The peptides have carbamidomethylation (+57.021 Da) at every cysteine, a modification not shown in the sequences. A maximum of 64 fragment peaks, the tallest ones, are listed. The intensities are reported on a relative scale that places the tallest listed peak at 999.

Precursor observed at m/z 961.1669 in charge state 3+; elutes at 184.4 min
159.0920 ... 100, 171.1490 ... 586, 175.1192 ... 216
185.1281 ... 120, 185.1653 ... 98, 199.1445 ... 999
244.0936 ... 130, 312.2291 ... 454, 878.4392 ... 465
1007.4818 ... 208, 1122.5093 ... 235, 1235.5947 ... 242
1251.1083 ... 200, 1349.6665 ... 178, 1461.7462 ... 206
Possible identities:
- VVLAAAM[Oxidation]WNTPHIIILDEPTNYLDR, 0.90
PTMs: oxidation on M7; Calculated mass: 2880.4844 Da; Mass error: -1.9 ppm; Cleavages seen: 7 of 24; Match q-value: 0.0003; Neutral mass: 2880.479 Da; Residues whose order the peaks leave open: A4-I15, P19-D24
What each peak is:
y1 175.1192
y7 878.4392
y8 1007.4818
y9 1122.5093
y10 1235.5947
b2 199.1445
b3 312.2291
a2 171.1490
internal LA 185.1281
W immonium 159.0920

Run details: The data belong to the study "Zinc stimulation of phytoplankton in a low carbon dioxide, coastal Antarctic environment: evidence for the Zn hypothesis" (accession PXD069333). enzyme=trypsin. Spectrometer: Orbitrap Fusion.